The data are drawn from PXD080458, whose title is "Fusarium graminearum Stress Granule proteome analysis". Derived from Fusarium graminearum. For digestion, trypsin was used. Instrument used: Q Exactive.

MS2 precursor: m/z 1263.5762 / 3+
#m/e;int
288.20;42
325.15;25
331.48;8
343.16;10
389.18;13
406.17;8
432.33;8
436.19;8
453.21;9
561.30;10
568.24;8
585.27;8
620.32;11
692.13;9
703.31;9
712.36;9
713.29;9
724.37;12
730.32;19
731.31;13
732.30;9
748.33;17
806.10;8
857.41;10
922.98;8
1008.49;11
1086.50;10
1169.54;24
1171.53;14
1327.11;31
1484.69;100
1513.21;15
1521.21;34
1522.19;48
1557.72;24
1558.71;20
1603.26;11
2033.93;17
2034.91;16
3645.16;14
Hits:
  ENVQNYPYQPNTGIHGMVFDPEEEYLYSADLR - 0.90
Formula: C169H242N42O56S
Explained intensity: 58%
Cleavages seen: 9 of 31
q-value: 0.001
Protein: Carboxy-cis,cis-muconate cyclase (FUG_LOCUS188002, A0A4U9F4J2)
Organism: Gibberella zeae
Precursor neutral mass: 3787.707 Da
Residues whose order the peaks leave open: E1-V3, Q4-N5, P7-Q9, P10-H15, G16-D20, P21-L26, S28-D30, L31-R32
Identified fragments:
1484.69 → y12
288.20 → y2
1521.21 → y26++
1327.11 → y23++
325.15 → b3-H2O
730.32 → b6-H2O
748.33 → b6
2033.93 → y17
389.18 → internal PYQ
731.31 → b6-NH3
724.37 → y6
620.32 → internal PNTGIH
1086.50 → b19-H2O++
561.30 → y5
343.16 → b3
453.21 → b4-H2O
406.17 → internal QNY
568.24 → b5-NH3
585.27 → b5